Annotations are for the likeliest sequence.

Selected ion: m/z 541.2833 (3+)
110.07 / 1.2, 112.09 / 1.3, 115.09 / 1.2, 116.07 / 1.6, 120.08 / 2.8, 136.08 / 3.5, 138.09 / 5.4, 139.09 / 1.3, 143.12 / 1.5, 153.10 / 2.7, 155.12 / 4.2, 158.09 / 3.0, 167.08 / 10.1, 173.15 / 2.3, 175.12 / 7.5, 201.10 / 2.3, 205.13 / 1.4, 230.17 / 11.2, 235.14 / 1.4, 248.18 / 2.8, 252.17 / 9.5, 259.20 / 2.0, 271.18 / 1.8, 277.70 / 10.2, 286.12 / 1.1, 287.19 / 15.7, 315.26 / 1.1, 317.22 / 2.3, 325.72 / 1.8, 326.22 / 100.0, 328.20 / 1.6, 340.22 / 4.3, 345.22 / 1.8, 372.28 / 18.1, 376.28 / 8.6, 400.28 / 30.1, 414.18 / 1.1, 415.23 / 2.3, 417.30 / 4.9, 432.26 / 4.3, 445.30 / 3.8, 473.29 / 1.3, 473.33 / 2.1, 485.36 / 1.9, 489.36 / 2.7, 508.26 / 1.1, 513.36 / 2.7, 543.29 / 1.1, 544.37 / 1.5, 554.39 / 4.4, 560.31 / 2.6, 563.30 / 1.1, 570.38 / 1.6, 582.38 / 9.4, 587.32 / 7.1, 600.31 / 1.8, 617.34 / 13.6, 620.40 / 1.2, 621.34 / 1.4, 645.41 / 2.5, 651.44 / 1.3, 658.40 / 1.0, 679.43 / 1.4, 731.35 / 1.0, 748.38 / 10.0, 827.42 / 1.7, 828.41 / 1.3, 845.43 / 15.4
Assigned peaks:
112.09 → imm R-NH3
158.09 → y1-NH3
175.12 → y1
230.17 → tag ion
259.20 → a1
271.18 → y2-NH3
286.12 → int. PMG
287.19 → b1
328.20 → y3-NH3
345.22 → y3
372.28 → a2
400.28 → b2
414.18 → int. PMGQ
415.23 → y4-NH3
432.26 → y4
485.36 → a3
513.36 → b3
543.29 → y5-NH3
560.31 → y5
582.38 → b4-H3PO4
600.31 → y6-NH3
617.34 → y6
679.43 → b5-H3PO4
731.35 → y7-NH3
748.38 → y7
827.42 → y8-H2O
828.41 → y8-NH3
845.43 → y8
Ranked matches: {"(tmt)-GLLS(ph)PPMGQSGLR": "very high"}
PTMs: a TMT 6/10/11-plex tag on the N-terminus and phosphorylation on S4
Chemical formula: C64[13C]4H118N18[15N]O22PS
Precursor error: +1.2 ppm
Explained intensity: 43%
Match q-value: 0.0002
Taxon: Homo sapiens
Precursor neutral mass: 1620.828 Da

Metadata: Sample origin: Homo sapiens. Conditions of this sample: strain: HuCCT1; material: biliary tract cancer cells; extract: IMAC phosphopeptide enrichment. Protease used: trypsin. The instrument in this experiment was Q Exactive.